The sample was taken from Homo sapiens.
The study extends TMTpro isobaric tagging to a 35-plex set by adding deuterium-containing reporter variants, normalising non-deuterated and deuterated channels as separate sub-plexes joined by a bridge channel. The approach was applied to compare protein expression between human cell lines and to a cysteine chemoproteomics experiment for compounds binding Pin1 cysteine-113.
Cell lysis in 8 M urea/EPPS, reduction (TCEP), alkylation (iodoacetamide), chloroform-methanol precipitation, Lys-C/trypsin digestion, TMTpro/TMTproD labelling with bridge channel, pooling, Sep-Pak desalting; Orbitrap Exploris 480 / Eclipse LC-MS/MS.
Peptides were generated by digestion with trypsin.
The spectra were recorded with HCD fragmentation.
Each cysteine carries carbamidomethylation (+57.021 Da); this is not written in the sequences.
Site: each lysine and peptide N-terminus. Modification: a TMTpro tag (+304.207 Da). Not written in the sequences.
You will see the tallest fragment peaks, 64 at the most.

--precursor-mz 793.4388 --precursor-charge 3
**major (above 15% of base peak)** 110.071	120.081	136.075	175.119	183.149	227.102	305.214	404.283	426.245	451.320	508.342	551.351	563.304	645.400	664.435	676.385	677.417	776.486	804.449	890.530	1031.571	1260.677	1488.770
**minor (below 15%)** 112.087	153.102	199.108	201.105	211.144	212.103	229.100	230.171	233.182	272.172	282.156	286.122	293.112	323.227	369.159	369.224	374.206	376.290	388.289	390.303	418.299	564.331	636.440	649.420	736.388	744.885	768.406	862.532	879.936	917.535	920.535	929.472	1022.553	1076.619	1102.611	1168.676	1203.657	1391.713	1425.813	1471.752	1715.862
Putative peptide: VFLPEPMGTANIQLHGPPR
Estimated confidence: very strong
Other possibilities: none
Chemical formula: C102[13C]7H173N27[15N]2O28S | Theoretical neutral mass: 2377.2901 Da | Mass error: +1.9 ppm | Intensity explained: 67% | Backbone bonds with an ion: 17 of 18 | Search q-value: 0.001 | From protein: Basigin (BSG, P35613) | Species: Homo sapiens | Observed mass: 2377.295 Da | Peptide ends: one end was not made by the enzyme | Residues the ladder does not order: P4-E5
Fragment matches:
110.071,immonium H
112.087,immonium R-NH3
120.081,immonium F
175.119,y1
183.149,LP-CO internal
199.108,PE-CO internal
201.105,PM-CO internal
211.144,LP internal
227.102,PE internal
229.100,PM internal
272.172,y2
282.156,y5++
286.122,PMG internal
305.214,intact tag
369.224,y3
376.290,a1
404.283,b1
426.245,y4
551.351,b2
563.304,y5
636.440,a3
664.435,b3
676.385,y6
744.885,y14++
804.449,y7
862.532,a5
890.530,b5
917.535,y8
1031.571,y9
1102.611,y10
1203.657,y11
1260.677,y12
1391.713,y13
1471.752,y14-NH3
1488.770,y14